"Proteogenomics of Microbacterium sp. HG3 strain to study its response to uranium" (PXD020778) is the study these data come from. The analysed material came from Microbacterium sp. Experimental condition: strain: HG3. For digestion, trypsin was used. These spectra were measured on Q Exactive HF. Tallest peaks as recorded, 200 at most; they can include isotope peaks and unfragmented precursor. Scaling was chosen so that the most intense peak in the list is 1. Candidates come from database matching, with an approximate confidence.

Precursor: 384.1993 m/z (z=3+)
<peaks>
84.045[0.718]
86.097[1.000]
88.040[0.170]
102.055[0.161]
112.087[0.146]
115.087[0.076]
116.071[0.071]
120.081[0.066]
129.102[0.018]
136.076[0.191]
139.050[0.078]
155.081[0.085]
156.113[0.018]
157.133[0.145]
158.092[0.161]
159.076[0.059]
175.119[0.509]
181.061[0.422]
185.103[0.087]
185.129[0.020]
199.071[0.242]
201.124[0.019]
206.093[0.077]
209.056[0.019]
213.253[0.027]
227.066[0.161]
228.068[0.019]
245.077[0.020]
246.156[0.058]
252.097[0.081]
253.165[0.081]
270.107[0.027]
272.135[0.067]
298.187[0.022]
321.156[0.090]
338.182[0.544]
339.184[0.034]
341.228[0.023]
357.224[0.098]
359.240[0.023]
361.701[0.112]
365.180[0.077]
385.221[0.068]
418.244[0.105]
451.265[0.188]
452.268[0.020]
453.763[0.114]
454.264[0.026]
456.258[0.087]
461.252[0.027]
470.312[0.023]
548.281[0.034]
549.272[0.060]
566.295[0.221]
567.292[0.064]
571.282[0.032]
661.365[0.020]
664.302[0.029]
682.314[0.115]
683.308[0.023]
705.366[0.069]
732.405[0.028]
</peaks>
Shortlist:
  EDALRDIYR (prob. 0.99)
Modified residues: none
Molecular formula: C49H79N15O17
Matched intensity: 73%
Bonds covered: 7 of 8
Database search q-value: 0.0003
Residues the ladder does not order: E1-D2
Ion assignments: 84.045 immonium E-H2O | 86.097 immonium L/I | 88.040 immonium D | 102.055 a1 | 112.087 immonium R-NH3 | 136.076 immonium Y | 157.133 internal AL-CO | 158.092 y1-NH3 | 175.119 y1 | 185.129 internal AL | 227.066 b2-H2O | 228.068 b2-H2O+i | 245.077 b2 | 272.135 internal RD | 321.156 y2-NH3 | 338.182 y2 | 339.184 y2+i | 341.228 internal ALR | 361.701 y5(2+) | 385.221 internal LRD | 418.244 y6(2+) | 451.265 y3 | 452.268 y3+i | 453.763 y7(2+) | 454.264 y7(2+)+i | 456.258 internal DALR | 548.281 y4-H2O | 549.272 y4-NH3 | 566.295 y4 | 682.314 b6-H2O | 683.308 b6-NH3 | 705.366 y5-NH3